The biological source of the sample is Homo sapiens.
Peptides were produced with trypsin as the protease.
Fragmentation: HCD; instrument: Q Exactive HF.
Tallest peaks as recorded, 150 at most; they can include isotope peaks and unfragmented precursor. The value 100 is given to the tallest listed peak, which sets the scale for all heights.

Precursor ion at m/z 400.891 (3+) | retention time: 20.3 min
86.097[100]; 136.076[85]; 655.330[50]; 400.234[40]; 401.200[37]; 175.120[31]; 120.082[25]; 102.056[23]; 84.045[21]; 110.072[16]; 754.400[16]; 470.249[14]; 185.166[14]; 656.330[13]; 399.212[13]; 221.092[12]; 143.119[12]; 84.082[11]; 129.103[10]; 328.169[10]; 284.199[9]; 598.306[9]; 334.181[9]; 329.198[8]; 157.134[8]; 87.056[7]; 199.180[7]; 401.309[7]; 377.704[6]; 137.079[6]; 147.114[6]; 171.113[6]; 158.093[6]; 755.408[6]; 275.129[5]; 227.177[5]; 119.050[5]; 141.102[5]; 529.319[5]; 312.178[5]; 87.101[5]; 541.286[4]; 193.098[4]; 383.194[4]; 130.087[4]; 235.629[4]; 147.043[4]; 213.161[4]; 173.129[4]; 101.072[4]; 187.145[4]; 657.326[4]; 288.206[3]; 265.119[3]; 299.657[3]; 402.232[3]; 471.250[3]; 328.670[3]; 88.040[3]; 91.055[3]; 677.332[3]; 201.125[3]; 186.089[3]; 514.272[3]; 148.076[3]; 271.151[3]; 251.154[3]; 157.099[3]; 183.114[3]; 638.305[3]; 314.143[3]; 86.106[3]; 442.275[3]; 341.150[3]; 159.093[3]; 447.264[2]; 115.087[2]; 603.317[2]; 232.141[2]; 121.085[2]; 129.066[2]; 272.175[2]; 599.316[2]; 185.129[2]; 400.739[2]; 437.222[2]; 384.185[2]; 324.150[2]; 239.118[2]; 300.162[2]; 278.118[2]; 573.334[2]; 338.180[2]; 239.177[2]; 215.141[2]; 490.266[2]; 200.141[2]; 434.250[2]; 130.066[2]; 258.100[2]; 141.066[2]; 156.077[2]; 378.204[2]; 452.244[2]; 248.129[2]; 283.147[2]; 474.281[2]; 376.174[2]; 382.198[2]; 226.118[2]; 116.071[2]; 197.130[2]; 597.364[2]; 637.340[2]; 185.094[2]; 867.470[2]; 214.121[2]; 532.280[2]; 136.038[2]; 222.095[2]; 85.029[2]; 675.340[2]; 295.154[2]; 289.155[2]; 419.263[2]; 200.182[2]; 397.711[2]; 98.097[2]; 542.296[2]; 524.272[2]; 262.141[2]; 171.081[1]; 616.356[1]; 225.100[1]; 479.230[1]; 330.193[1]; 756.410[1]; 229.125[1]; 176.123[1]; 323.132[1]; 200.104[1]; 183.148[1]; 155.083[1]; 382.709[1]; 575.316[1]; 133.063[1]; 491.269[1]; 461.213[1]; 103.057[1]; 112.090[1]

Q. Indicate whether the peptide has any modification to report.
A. Modifications to report: none.

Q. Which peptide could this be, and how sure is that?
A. YGLLVGGAASHR - secure, 99%

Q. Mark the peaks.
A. {"86.097": "imm L/I", "87.101": "imm L/I M+1", "101.072": "int(GA-CO)", "110.072": "imm H", "129.066": "int(GA)", "129.103": "int(VG-CO)", "136.076": "imm Y", "137.079": "imm Y M+1", "143.119": "int(GL-CO)", "148.076": "y2-NH3^2+", "157.099": "int(VG)", "158.093": "y1-NH3", "171.113": "int(GL)", "175.120": "y1", "176.123": "y1 M+1", "185.166": "int(LV-CO)", "186.089": "int(GGA)", "193.098": "a2", "199.180": "int(LL-CO)", "200.104": "int(GAA)", "200.182": "int(LL-CO) M+1", "213.161": "int(LV)", "214.121": "int(VGG)", "221.092": "b2", "222.095": "b2 M+1", "225.100": "int(SH)", "227.177": "int(LL)", "235.629": "y4^2+", "262.141": "y5-H2O^2+", "271.151": "y5^2+", "284.199": "int(GLL)", "295.154": "y2-NH3", "299.657": "y6^2+", "300.162": "y6^2+ M+1", "312.178": "y2", "328.169": "y7^2+", "328.670": "y7^2+ M+1", "334.181": "b3", "377.704": "y8^2+", "378.204": "y8^2+ M+1", "399.212": "y3", "434.250": "y9^2+", "447.264": "b4", "452.244": "y4-H2O", "470.249": "y4", "471.250": "y4 M+1", "541.286": "y5", "598.306": "y6", "638.305": "y7-NH3", "655.330": "y7", "656.330": "y7 M+1", "754.400": "y8", "755.408": "y8 M+1", "756.410": "y8 M+2", "867.470": "y9"}